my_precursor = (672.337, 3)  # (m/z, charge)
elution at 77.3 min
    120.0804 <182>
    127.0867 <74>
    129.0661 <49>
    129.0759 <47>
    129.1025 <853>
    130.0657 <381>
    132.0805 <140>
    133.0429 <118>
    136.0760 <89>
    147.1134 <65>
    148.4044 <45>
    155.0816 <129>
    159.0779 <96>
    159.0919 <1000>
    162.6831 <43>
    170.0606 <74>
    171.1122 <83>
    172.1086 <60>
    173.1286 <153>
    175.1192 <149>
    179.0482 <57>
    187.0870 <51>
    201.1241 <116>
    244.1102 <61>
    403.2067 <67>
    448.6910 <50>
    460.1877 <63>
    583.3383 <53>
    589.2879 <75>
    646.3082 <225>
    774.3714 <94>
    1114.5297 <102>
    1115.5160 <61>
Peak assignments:
mz,ion
159.0919,immonium W
646.3082,y5
173.1286,a2
175.1192,y1
155.0816,PG internal
133.0429,immonium C(cam)
201.1241,b2
1114.5297,y9
774.3714,y6
589.2879,y4
127.0867,PG-CO internal
403.2067,y3
460.1877,PTC(+57.02)T internal
244.1102,GW internal
Proposed peptide: ISIKPTC(+57.02)TPGWQGWNNR
Confidence in the match: highly likely
Mods: carbamidomethylation on C7
Theoretical neutral mass: 2013.9843 Da
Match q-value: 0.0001
Protein's organism: Homo sapiens
Observed mass: 2013.989 Da
Residues whose order the peaks leave open: I1-S2, I3-T8, P9-W11

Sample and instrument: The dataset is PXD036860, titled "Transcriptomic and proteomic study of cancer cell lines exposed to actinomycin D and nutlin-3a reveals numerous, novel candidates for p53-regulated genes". Sample origin: Homo sapiens. The study searches for new candidate p53-regulated genes using cancer cell lines exposed to p53-activating agents. For proteomics, A549 cells were left untreated or treated with actinomycin D plus nutlin-3a, and both cell lysates and conditioned serum-free medium (secretome) were analysed by label-free LC-MS/MS in triplicate. The sample: strain: A549; time: 48 h; medium: DMEM + 10% FBS 24 h, then serum-free DMEM 24 h. Cleavage enzyme: trypsin. Precursors were fragmented using HCD; instrument: Q Exactive.